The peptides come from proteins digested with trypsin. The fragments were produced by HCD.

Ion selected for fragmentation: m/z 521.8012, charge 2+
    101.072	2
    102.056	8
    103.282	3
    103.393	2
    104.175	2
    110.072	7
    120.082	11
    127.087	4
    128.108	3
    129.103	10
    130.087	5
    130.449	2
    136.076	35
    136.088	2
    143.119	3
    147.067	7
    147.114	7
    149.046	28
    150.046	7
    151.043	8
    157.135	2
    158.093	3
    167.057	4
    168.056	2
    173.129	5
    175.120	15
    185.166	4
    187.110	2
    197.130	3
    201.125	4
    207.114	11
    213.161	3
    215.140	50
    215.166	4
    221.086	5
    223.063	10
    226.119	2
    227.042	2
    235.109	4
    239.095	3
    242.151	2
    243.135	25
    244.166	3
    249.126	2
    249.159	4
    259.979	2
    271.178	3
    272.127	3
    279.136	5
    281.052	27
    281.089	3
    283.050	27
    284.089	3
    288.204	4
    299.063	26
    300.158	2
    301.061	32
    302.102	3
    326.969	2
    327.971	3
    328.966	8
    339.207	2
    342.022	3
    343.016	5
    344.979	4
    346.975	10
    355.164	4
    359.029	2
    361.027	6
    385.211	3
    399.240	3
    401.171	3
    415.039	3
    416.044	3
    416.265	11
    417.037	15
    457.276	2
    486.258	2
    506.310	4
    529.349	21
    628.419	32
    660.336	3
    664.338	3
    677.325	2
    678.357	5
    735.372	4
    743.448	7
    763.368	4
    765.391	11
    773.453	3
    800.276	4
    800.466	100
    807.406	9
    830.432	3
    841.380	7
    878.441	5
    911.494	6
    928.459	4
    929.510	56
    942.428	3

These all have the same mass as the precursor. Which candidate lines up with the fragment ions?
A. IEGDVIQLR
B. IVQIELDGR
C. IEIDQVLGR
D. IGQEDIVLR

Final answer: A, IEGDVIQLR. The number of matched b and y ions is 10 for A, 4 for B, 4 for C and 3 for D.

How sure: confident
Marked peaks: 175.12 y1, 288.20 y2, 416.27 y3, 529.35 y4, 628.42 y5, 743.45 y6, 800.47 y7, 929.51 y8, 243.14 b2, 300.16 b3, 158.09 y1-NH3, 271.18 y2-NH3, 399.24 y3-NH3, 911.49 y8-H2O, 215.14 a2, 272.13 int GDV, 284.09 int EGD-H2O, 302.10 int EGD, 385.21 int GDVI, 401.17 int EGDV, 101.07 imm. Q, 102.06 imm. E